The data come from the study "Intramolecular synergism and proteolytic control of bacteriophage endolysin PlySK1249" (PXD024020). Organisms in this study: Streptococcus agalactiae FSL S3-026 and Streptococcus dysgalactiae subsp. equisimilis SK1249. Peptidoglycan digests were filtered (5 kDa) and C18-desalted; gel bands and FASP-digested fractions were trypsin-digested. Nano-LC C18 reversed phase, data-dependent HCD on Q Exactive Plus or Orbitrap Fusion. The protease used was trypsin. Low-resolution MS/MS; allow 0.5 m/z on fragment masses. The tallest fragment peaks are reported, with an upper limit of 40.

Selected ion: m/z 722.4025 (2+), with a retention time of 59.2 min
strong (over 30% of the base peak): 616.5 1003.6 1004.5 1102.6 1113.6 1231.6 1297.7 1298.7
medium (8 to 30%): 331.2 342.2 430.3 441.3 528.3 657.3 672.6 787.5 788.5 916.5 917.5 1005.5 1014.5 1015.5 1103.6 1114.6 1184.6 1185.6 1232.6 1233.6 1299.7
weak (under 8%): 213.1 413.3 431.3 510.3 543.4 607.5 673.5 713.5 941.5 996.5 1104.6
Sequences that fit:
  VLEVSEDEIVAIK | confident
Modifications: none
Error: +2.5 ppm
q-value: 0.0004
Protein: 3-hydroxyacyl-[acyl-carrier-protein] dehydratase FabZ (fabZ, Q8E720)
Location: 23-35
Species: Streptococcus agalactiae
Precursor neutral mass: 1442.790 Da
Residues whose order the peaks leave open: V1-L2, D7-E8
Fragment ions: b2 at 213.1; y3 at 331.2; b3 at 342.2; y4 at 430.3; y4 13C at 431.3; b4 at 441.3; b5-H2O at 510.3; b5 at 528.3; y5 at 543.4; y11-H2O++ at 607.5; y11++ at 616.5; b6 at 657.3; p-H2O++ at 713.5; y7 at 787.5; y7 13C at 788.5; y8 at 916.5; y8 13C at 917.5; b9-H2O at 996.5; y9 at 1003.6; y9 13C at 1004.5; b9 at 1014.5; b9 13C at 1015.5; y10 at 1102.6; y10 13C at 1103.6; b10 at 1113.6; b10 13C at 1114.6; b11 at 1184.6; b11 13C at 1185.6; y11 at 1231.6; y11 13C at 1232.6; b12 at 1297.7; b12 13C at 1298.7